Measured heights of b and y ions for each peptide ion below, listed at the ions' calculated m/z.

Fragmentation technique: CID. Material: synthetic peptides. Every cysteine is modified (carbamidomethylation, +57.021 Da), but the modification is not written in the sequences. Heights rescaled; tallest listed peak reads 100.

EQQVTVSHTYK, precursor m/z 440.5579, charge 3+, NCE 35
[
147.1128; I=1 [y1]
206.1155; I=1 [y3++]
258.1085; I=1 [b2]
274.6450; I=1 [y4++]
310.1761; I=1 [y2]
318.1610; I=3 [y5++]
367.6952; I=40 [y6++]
386.1670; I=1 [b3]
411.2238; I=1 [y3]
418.2191; I=100 [y7++]
467.7533; I=39 [y8++]
485.2354; I=1 [b4]
505.7487; I=1 [b9++]
531.7825; I=27 [y9++]
548.2827; I=1 [y4]
586.2831; I=1 [b5]
587.2804; I=1 [b10++]
635.3148; I=2 [y5]
685.3515; I=1 [b6]
734.3832; I=1 [y6]
835.4308; I=1 [y7]
]

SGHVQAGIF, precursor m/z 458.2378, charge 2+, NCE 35
[
145.0608; I=1 [b2]
166.0863; I=38 [y1]
255.1270; I=1 [b5++]
279.1703; I=4 [y2]
282.1197; I=1 [b3]
290.6455; I=1 [b6++]
319.1562; I=1 [b7++]
336.1918; I=2 [y3]
375.6983; I=33 [b8++]
381.1881; I=2 [b4]
407.2289; I=4 [y4]
509.2467; I=7 [b5]
535.2875; I=2 [y5]
580.2838; I=5 [b6]
634.3559; I=1 [y6]
637.3052; I=10 [b7]
750.3893; I=100 [b8]
771.4148; I=1 [y7]
828.4363; I=1 [y8]
]

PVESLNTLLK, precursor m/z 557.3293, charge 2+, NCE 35
[
197.1284; I=14 [b2]
260.1969; I=2 [y2]
326.1711; I=9 [b3]
351.2314; I=1 [y6++]
373.2809; I=2 [y3]
413.2031; I=2 [b4]
459.2687; I=1 [y8++]
474.3286; I=3 [y4]
526.2871; I=2 [b5]
588.3715; I=10 [y5]
640.3301; I=1 [b6]
701.4556; I=6 [y6]
741.3777; I=1 [b7]
788.4876; I=28 [y7]
854.4618; I=2 [b8]
917.5302; I=100 [y8]
967.5459; I=3 [b9]
1016.5986; I=9 [y9]
]

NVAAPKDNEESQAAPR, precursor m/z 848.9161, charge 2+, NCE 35
[
272.1717; I=4 [y2]
285.1557; I=13 [b3]
343.2088; I=4 [y3]
356.1928; I=7 [b4]
414.2459; I=4 [y4]
453.2456; I=1 [b5]
470.2302; I=1 [b9++]
501.2360; I=1 [y9++]
534.7515; I=1 [b10++]
542.3045; I=3 [y5]
578.2675; I=1 [b11++]
581.3406; I=1 [b6]
622.7969; I=8 [y11++]
629.3365; I=16 [y6]
642.2968; I=1 [b12++]
671.3233; I=76 [y12++]
677.8153; I=2 [b13++]
696.3675; I=7 [b7]
706.8419; I=40 [y13++]
713.3339; I=5 [b14++]
742.3604; I=52 [y14++]
758.3792; I=11 [y7]
761.8602; I=1 [b15++]
791.8947; I=10 [y15++]
810.4105; I=1 [b8]
887.4218; I=4 [y8]
939.4531; I=4 [b9]
1001.4647; I=18 [y9]
1068.4956; I=4 [b10]
1116.4916; I=26 [y10]
1155.5277; I=1 [b11]
1244.5865; I=5 [y11]
1283.5862; I=1 [b12]
1341.6393; I=100 [y12]
1354.6233; I=2 [b13]
1412.6764; I=11 [y13]
1425.6605; I=6 [b14]
1483.7135; I=7 [y14]
1522.7133; I=1 [b15]
]

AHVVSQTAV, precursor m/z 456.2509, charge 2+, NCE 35
[
189.1234; I=5 [y2]
209.1033; I=1 [b2]
290.1711; I=4 [y3]
308.1717; I=1 [b3]
362.1928; I=5 [b7++]
397.7114; I=100 [b8++]
407.2401; I=7 [b4]
418.2296; I=1 [y4]
494.2722; I=1 [b5]
505.2617; I=5 [y5]
604.3301; I=1 [y6]
622.3307; I=6 [b6]
703.3985; I=1 [y7]
723.3784; I=12 [b7]
794.4155; I=28 [b8]
]